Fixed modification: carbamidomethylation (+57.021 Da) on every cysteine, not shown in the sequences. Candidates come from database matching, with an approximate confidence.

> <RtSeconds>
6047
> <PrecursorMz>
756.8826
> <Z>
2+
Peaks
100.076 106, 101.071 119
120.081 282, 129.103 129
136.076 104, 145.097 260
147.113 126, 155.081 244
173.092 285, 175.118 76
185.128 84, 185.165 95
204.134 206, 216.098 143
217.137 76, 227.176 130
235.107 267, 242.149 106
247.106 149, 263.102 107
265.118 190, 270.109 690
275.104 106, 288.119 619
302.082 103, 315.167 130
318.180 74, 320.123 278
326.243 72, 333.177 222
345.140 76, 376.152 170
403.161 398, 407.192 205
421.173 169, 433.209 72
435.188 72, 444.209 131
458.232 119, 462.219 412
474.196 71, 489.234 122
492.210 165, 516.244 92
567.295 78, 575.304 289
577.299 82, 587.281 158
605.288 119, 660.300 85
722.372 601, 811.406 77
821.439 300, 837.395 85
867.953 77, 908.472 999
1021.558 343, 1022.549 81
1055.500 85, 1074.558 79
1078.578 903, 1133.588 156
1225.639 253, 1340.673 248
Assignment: ATDFGLSVFIEEGK
Confidence: 99%
Elemental formula: C69H105N15O23
Monoisotopic mass: 1511.7508 Da
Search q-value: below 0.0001
Neutral mass: 1511.751 Da
Identified fragments: 147.113 -> y1+, 204.134 -> y2+, 333.177 -> y3+, 462.219 -> y4+, 575.304 -> y5+, 722.372 -> y6+, 821.439 -> y7+, 908.472 -> y8+, 1021.558 -> y9+, 1078.578 -> y10+, 1225.639 -> y11+, 1340.673 -> y12+, 173.092 -> b2+, 288.119 -> b3+, 435.188 -> b4+, 492.210 -> b5+, 605.288 -> b6+, 129.103 -> y1-H2O+, 315.167 -> y3-H2O+, 444.209 -> y4-H2O+, 155.081 -> b2-H2O+, 270.109 -> b3-H2O+, 474.196 -> b5-H2O+, 587.281 -> b6-H2O+, 145.097 -> a2+, 407.192 -> a4+, 577.299 -> a6+, 235.107 -> internal DF-CO, 263.102 -> internal DF, 318.180 -> internal FGL, 320.123 -> internal DFG, 421.173 -> internal TDFG, 433.209 -> internal DFGL, 120.081 -> immonium F

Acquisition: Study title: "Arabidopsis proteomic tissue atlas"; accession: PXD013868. The sample derives from Arabidopsis thaliana. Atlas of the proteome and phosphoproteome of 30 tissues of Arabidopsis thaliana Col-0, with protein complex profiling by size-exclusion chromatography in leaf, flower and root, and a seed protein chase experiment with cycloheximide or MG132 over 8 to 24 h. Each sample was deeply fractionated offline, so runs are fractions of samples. Recorded for this sample: strain: Columbia-0; genotype: wild type. enzyme=trypsin. Instrument = Q Exactive HF; fragmentation = HCD.